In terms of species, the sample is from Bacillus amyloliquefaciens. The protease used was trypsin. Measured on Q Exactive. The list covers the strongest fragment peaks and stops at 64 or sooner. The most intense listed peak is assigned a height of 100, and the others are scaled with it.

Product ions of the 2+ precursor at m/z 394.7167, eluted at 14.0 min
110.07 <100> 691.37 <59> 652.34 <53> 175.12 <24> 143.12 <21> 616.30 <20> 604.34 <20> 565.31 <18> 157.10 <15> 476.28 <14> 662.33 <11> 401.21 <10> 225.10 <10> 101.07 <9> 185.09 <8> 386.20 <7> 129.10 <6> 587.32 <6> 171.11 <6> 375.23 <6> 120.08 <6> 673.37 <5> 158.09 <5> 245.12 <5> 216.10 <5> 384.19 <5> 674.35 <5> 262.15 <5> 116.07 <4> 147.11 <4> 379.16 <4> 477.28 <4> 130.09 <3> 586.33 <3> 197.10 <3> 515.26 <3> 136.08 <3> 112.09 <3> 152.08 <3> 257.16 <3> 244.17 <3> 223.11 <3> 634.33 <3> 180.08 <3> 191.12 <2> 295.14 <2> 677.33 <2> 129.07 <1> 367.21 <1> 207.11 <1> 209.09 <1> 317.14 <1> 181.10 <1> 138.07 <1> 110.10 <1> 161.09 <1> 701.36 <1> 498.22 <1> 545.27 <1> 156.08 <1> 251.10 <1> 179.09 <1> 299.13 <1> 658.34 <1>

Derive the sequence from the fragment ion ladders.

For the precursor at m/z 394.7167 in charge state 2+, the neutral mass is 787.419 Da.

y ladder, read from the C-terminal end, beginning with water plus a proton (19.018):
y1 175.12: +156.10 = R
y2 262.15: +87.03 = S
y3 375.23: +113.08 = L/I
y4 476.28: +101.05 = T
y5 604.34: +128.06 = Q
y6 691.37: +87.03 = S
Spacing between the final y ion and MH+: 97.06 = P

The matched peptide reads PSQTISR and has a calculated mass of 787.419 Da. Note that the steps do not separate L from I.

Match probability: 0.99
Fragment matches: imm Q at 101.07 | imm R-NH3 at 112.09 | a2 at 157.10 | y1-NH3 at 158.09 | y1 at 175.12 | b2 at 185.09 | y2-NH3 at 245.12 | y2 at 262.15 | b3-H2O at 295.14 | int. SQT-H2O at 299.13 | int. SQT at 317.14 | y3 at 375.23 | y4 at 476.28 | y5-H2O at 586.33 | y5-NH3 at 587.32 | y5 at 604.34 | y6-H2O at 673.37 | y6-NH3 at 674.35 | y6 at 691.37